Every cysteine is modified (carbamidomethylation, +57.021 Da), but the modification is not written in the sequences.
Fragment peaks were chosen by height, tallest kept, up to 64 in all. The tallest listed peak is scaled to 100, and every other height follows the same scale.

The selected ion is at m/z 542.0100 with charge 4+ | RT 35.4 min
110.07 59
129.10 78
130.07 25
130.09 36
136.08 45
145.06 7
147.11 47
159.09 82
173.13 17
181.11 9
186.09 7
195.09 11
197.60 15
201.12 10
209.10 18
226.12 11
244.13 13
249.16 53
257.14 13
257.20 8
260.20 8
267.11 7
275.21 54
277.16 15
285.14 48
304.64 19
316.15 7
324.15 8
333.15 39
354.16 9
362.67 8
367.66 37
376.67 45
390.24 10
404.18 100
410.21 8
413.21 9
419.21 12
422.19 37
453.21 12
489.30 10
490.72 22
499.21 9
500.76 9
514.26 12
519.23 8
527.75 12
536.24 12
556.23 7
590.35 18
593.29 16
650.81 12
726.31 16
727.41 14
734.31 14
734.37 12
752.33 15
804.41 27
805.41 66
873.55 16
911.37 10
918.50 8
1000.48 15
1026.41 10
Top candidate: HFHWGSLDGQGSEHTVDKK
Conf.: near certain
Modified residues: none; Elemental formula: C95H137N29O30; Theoretical neutral mass: 2164.0086 Da; Precursor error: +1.1 ppm; Matched intensity: 64%; Bond coverage: 15 of 18; Protein: Carbonic anhydrase 2 (CA2, P00918); Species: Homo sapiens; Precursor neutral mass: 2164.011 Da; Order not fixed by the main ion series: H1-F2, G11-E13
Marked peaks: 147.11 = y1 | 275.21 = y2 | 390.24 = y3 | 489.30 = y4 | 590.35 = y5 | 727.41 = y6 | 500.76 = y9++ | 650.81 = y12++ | 285.14 = b2 | 422.19 = b3 | 304.64 = b4++ | 333.15 = b5++ | 752.33 = b6 | 376.67 = b6++ | 490.72 = b8++ | 519.23 = b9++ | 129.10 = y1-H2O | 130.09 = y1-NH3 | 257.20 = y2-H2O | 404.18 = b3-H2O | 324.15 = b5-H2O++ | 367.66 = b6-H2O++ | 257.14 = a2 | 145.06 = internal GS | 173.13 = internal SL-CO | 186.09 = internal GQ | 201.12 = internal SL | 244.13 = internal DK | 267.11 = internal EH | 316.15 = internal SLD | 453.21 = internal HTVD | 110.07 = H immonium | 159.09 = W immonium

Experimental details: The sample derives from Homo sapiens. Recorded for this sample: clinical group: histologically normal; time: adult; material: retina; extract: SDS-PAGE gel protein fractionation; method: gel fractionation, LTQ Orbitrap Elite; fraction: 18. Peptides were fragmented with HCD.